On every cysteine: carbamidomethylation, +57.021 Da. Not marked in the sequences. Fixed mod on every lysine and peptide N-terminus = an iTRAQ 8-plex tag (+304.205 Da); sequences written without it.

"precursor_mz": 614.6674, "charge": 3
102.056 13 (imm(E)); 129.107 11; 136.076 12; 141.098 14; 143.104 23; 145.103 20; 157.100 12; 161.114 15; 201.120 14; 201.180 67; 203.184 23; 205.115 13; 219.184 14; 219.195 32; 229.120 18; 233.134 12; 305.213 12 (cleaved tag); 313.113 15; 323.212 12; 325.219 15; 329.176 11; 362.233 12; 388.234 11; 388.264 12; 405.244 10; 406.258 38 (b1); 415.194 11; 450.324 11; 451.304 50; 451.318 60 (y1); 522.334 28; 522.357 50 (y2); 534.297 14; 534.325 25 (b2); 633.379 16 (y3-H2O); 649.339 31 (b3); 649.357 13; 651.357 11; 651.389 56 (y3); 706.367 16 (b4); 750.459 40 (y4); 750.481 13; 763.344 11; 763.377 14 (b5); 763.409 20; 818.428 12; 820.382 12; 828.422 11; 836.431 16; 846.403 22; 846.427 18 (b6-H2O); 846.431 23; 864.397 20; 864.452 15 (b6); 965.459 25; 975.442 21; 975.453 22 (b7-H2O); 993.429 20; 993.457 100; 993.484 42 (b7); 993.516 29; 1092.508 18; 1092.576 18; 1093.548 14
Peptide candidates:
1) TQDGGTEVVEAK, 99%
Modifications: only the fixed ones
Elemental formula: C64[13C]14H132N20[15N]2O28
Theoretical neutral mass: 1840.9992 Da
Precursor mass error: -10.2 ppm
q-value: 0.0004
Precursor neutral mass: 1840.980 Da

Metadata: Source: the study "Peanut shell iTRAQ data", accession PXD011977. This one is from Arachis hypogaea. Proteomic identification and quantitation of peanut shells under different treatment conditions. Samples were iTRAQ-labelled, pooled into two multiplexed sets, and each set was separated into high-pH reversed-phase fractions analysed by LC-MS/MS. Sample conditions: run type: fraction series; material: shell; extract: high-pH reversed-phase peptide fraction; itraq channels: mixed treatment conditions. Digestion protease: trypsin. The data come from TripleTOF 5600.